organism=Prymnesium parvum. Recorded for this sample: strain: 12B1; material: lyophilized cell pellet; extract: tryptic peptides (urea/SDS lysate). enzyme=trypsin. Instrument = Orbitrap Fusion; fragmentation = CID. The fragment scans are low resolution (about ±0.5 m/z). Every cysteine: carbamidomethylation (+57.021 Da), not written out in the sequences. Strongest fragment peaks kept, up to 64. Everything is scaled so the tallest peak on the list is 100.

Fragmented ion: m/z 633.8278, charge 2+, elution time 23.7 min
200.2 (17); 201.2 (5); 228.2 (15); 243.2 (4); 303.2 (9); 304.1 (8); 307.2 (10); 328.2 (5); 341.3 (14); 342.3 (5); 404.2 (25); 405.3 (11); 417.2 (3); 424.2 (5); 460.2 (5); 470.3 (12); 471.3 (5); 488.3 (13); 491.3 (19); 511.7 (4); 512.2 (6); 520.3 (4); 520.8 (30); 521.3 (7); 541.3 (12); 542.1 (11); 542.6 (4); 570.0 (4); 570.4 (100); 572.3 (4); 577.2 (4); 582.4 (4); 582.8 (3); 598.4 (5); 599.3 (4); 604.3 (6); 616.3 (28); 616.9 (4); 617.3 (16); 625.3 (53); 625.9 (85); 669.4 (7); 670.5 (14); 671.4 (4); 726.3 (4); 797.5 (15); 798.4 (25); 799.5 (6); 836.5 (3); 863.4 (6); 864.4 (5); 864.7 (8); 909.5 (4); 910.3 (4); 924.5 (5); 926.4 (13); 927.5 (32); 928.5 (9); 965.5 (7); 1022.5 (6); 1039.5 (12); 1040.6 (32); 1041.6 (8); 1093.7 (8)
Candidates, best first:
1) NILEQQHTQR	near certain
PTMs: none | Formula: C52H87N19O18 | Error: -5.2 ppm | Bond coverage: 7 of 9 | From protein: Polyadenylate-binding protein (AB1Y20_007523, A0AB34IY51) | Protein's organism: Prymnesium parvum | Order taken from the database: N1-I2, Q9-R10
Interpreted peaks: y2 303.2, y3 404.2, y4 541.3, y5 669.4, y6 797.5, y7 926.4, y8 1039.5, y8^2 520.3, b2 228.2, b3 341.3, b4 470.3, b5 598.4, b6 726.3, b7 863.4, y8-NH3 1022.5, a2 200.2, a5 570.4, prec-H2O^2 625.3, b4 M+1 471.3